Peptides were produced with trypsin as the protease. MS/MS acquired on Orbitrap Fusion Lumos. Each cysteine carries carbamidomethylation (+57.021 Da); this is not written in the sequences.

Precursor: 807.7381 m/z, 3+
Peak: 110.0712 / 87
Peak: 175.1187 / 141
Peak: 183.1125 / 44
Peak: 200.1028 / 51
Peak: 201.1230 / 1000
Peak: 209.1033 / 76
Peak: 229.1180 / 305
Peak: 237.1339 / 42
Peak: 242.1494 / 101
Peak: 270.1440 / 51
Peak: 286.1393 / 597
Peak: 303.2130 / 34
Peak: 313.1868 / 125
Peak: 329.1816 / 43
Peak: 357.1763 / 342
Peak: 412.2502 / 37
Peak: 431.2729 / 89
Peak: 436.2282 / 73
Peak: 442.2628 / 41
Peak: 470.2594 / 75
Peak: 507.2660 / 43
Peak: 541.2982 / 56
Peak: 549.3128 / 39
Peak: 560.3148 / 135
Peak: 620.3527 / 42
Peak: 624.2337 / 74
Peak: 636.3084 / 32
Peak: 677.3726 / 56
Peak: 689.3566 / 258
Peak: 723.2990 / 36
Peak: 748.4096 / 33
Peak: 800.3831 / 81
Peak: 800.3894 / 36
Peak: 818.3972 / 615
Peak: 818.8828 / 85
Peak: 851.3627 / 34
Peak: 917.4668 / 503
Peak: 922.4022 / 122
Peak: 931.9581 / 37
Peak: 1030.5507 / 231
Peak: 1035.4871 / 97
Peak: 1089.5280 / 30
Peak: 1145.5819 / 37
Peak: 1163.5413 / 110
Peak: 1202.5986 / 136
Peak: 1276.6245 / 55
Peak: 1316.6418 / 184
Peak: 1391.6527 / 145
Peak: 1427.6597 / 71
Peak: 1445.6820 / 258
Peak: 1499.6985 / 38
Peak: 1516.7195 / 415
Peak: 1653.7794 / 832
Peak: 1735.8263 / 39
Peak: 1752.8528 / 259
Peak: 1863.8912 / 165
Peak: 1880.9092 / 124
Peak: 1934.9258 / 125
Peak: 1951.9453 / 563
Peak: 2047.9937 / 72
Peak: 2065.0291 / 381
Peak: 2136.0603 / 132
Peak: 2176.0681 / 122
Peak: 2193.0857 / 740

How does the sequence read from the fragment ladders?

Precursor m/z 807.7381, charge 3+, neutral mass 2420.192 Da.

Start at 19.018 (water plus a proton) and follow the y series from the C-terminus:
y1 175.1187: +156.1009 = R
y2 303.2130: +128.0943 = K
y3 431.2729: +128.0599 = Q
y4 560.3148: +129.0419 = E
y5 689.3566: +129.0418 = E
y6 818.3972: +129.0406 = E
y7 917.4668: +99.0696 = V
y8 1030.5507: +113.0839 = L/I
y9 1145.5819: +115.0312 = D
y10 1202.5986: +57.0167 = G
y11 1316.6418: +114.0432 = N
y12 1445.6820: +129.0402 = E
y13 1516.7195: +71.0375 = A
y14 1653.7794: +137.0599 = H
y15 1752.8528: +99.0734 = V
y16 1880.9092: +128.0564 = Q
y17 1951.9453: +71.0361 = A
y18 2065.0291: +113.0838 = L/I
y19 2136.0603: +71.0312 = A
y20 2193.0857: +57.0254 = G
MH+ exceeds the last y ion by 228.11, corresponding to possibly D + L/I, or E + V (order not shown)

b fragments, read from the N-terminus, starting with one proton (1.007):
b2 229.1180: +228.1107 = possibly D + L/I, or E + V, or M + P (order not shown)
b3 286.1393: +57.0213 = G
b4 357.1763: +71.0370 = A
b5 470.2594: +113.0831 = L/I
b6 541.2982: +71.0388 = A
b(n) 1276.6245: +735.3263 = a gap of unknown composition
b(n) 1391.6527: +115.0282 = D

Together the steps give {228.1107}GALAQVHAENGDLVEEEQKR, with each open stretch written as its mass. I and L are not distinguished.

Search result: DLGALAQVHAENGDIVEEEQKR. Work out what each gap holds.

Gap 228.1107 -> DL (228.111)
Peptide mass: 2420.193 Da (calculated).

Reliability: high
Explained peaks:
110.0712,Imm-H
175.1187,y1+
200.1028,int AQ
201.1230,a2+
209.1033,int HA
229.1180,b2+
237.1339,int VH
242.1494,int LGA
286.1393,b3+
303.2130,y2+
313.1868,int LAQ
329.1816,a4+
357.1763,b4+
431.2729,y3+
436.2282,int AQVH
442.2628,a5+
470.2594,b5+
507.2660,y8-NH3++
541.2982,b6+
560.3148,y4+
689.3566,y5+
800.3894,y6-H2O+
818.3972,y6+
818.8828,y14-NH3++
917.4668,y7+
931.9581,y16-H2O++
1030.5507,y8+
1145.5819,y9+
1202.5986,y10+
1276.6245,b13+
1316.6418,y11+
1391.6527,b14+
1445.6820,y12+
1499.6985,y13-NH3+
1516.7195,y13+
1653.7794,y14+
1735.8263,y15-NH3+
1752.8528,y15+
1863.8912,y16-NH3+
1880.9092,y16+
1934.9258,y17-NH3+
1951.9453,y17+
2047.9937,y18-NH3+
2065.0291,y18+
2136.0603,y19+
2176.0681,y20-NH3+
2193.0857,y20+